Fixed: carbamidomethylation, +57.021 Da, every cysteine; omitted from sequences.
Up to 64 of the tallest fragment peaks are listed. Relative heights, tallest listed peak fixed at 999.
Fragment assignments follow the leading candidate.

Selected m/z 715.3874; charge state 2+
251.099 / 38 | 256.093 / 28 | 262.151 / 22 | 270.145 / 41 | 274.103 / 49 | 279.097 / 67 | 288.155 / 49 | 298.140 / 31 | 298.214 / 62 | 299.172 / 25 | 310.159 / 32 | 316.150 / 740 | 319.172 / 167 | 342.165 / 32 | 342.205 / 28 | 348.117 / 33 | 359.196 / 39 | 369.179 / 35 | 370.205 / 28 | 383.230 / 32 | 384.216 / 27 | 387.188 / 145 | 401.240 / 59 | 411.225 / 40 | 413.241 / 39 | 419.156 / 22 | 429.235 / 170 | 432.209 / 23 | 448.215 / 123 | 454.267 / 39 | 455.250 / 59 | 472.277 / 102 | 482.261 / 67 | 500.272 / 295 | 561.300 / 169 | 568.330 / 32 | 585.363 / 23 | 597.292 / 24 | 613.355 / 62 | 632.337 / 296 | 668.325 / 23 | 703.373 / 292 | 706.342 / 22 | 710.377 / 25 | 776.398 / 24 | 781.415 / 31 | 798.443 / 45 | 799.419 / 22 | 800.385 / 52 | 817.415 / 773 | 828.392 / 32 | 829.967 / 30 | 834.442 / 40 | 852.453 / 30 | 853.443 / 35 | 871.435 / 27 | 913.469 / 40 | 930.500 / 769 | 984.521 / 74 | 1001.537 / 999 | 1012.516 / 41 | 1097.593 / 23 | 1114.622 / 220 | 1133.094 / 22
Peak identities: {"y2+ +SR": 262.151, "y3+ +G": 319.172, "y4+ +E": 448.215, "y5+ +L": 561.300, "y6+ +A": 632.337, "y7+ +A": 703.373, "y8+ +N": 817.415, "y9+ +L": 930.500, "y10+ +A": 1001.537, "y11+ +L": 1114.622, "b3+ +SDL": 316.150, "b4+ +L": 429.235, "b5+ +A": 500.272, "b6+ +L": 613.355, "b8+ +NA": 798.443, "y8-NH3+": 800.385, "y9-NH3+": 913.469, "y11-NH3+": 1097.593, "b3-H2O+": 298.140, "b4-H2O+": 411.225, "b5-H2O+": 482.261, "b7-NH3+": 710.377, "b8-NH3+": 781.415, "b9-NH3+": 852.453, "a3+": 288.155, "a4+": 401.240, "a5+": 472.277, "a6+": 585.363, "EGS-H2O internal": 256.093, "EGS internal": 274.103, "LLA internal": 298.214, "ALN internal": 299.172, "DLL internal": 342.205, "LEGS internal": 387.188, "DLLA internal": 413.241}
Best hit: SDLLALNAALEGSR
Certainty: 0.99
Chemical formula: C60H104N18O22
Theoretical neutral mass: 1428.7573 Da
Precursor error: +2.1 ppm
Matched intensity: 86%
Measured neutral mass: 1428.760 Da
Order not fixed by the main ion series: S1-L3, S13-R14

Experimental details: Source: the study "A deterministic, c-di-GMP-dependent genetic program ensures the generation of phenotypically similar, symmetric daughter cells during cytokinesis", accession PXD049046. Organism(s): Myxococcus xanthus. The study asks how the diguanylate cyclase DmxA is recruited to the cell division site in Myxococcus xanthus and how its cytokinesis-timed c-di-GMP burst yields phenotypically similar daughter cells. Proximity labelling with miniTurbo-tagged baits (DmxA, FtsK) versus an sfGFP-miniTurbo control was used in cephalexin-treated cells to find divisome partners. Experimental condition: material: cells; treatment: biotin 100 µM and cephalexin 35 µg/ml; time: 4 h; medium: 1% CTT liquid medium; extract: streptavidin enrichment of biotinylated proteins, on-bead tryptic digest. Proteolysis was carried out with trypsin. Mass spectrometer: Orbitrap Exploris 480. Fragmentation method: HCD.